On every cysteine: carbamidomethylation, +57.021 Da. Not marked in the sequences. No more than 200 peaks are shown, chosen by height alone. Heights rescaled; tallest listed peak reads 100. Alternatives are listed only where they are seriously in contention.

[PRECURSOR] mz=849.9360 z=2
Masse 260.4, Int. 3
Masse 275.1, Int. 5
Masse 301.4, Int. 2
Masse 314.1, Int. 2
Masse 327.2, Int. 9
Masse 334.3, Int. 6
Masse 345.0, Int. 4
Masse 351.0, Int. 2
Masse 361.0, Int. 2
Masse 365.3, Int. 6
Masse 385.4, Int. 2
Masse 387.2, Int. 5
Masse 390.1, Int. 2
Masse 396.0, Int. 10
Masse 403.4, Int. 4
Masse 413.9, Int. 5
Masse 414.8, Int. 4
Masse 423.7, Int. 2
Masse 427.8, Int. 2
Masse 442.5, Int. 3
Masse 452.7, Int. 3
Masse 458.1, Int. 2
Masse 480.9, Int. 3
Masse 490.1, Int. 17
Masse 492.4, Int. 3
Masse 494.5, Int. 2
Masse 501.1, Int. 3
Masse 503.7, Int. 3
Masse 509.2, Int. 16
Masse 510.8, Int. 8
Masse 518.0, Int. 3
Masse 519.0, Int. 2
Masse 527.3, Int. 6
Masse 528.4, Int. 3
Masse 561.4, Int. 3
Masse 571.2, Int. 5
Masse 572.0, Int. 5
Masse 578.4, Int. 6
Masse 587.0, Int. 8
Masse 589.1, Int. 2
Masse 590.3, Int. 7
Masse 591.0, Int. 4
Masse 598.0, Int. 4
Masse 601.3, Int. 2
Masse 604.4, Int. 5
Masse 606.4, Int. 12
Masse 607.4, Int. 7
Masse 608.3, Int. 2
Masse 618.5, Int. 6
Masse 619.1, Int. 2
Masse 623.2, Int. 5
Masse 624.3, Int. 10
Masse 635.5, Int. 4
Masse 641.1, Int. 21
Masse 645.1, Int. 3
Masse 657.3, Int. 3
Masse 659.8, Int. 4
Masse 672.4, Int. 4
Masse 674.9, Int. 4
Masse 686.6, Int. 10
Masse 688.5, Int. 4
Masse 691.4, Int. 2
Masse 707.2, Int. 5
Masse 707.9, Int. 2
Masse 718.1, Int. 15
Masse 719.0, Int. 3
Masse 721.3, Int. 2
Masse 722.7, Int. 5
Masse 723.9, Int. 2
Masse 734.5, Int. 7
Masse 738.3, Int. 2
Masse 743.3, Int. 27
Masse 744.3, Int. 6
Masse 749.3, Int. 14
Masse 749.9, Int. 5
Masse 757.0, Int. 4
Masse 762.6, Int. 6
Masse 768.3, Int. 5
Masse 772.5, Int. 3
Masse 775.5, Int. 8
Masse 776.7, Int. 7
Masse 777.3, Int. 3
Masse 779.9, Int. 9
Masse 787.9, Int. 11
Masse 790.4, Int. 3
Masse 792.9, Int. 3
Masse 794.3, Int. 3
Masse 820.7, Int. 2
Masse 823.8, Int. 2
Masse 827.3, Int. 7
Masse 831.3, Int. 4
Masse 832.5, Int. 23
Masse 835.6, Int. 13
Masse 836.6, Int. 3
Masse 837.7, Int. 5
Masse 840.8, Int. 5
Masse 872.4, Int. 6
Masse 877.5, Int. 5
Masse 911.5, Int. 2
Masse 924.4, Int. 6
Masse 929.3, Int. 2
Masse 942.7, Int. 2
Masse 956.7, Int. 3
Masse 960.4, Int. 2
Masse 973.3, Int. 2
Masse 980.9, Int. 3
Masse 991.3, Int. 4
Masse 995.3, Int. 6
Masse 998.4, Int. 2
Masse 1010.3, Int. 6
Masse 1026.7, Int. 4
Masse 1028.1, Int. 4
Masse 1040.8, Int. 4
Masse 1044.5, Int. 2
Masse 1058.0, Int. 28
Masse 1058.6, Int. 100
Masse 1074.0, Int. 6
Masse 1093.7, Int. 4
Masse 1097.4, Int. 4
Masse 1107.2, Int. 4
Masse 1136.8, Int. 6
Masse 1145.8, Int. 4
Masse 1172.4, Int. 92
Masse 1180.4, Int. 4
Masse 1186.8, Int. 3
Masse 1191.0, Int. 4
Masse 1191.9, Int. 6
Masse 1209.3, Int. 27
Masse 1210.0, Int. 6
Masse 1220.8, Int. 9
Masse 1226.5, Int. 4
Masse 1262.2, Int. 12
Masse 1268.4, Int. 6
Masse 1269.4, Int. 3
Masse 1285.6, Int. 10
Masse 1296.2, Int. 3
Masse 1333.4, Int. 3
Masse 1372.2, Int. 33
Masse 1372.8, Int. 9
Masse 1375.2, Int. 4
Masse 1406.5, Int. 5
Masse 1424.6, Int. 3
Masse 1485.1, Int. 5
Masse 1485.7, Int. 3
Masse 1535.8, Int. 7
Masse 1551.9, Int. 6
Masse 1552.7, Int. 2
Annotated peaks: 275.1 = y_2 +QK | 490.1 = y_4 +SQ | 589.1 = y_5 +V | 718.1 = y_6 +E | 775.5 = y_7 +G | 1058.6 = y_10 +PDA | 1172.4 = y_11 +N | 587.0 = y_11^2 | 1285.6 = y_12 +L | 1372.2 = y_13 +S | 686.6 = y_13^2 | 1485.7 = y_14 +I | 743.3 = y_14^2 | 327.2 = b_3 +NVI | 527.3 = b_5 +SL | 641.1 = b_6 +N | 738.3 = b_7 +P | 924.4 = b_9 +DA | 1209.3 = b_12 +GEV | 1424.6 = b_14 +SQ | 571.2 = y_5-H2O | 396.0 = b_4-H2O | 509.2 = b_5-H2O | 623.2 = b_6-H2O | 624.3 = b_6-NH3 | 721.3 = b_7-NH3 | 1406.5 = b_14-H2O | 528.4 = b_5 M+1 | 719.0 = y_6 M+1
Sequences that fit:
1. NVISLNPDAGEVSQQK, probability 99%
Modifications: none
Precursor mass error: -0.6 ppm
Matched intensity: 45%
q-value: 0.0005

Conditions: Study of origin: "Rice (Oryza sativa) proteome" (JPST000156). The sample material stems from Oryza sativa. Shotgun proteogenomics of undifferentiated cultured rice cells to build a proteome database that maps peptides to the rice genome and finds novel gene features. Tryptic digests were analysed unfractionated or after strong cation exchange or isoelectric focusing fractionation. Recorded for this sample: material: undifferentiated cultured cells; extract: tryptic digest; fraction: SCX fraction 2. Cleaved with trypsin. MS/MS acquired on LTQ Orbitrap. MS2 resolution: low (0.5 m/z tolerance).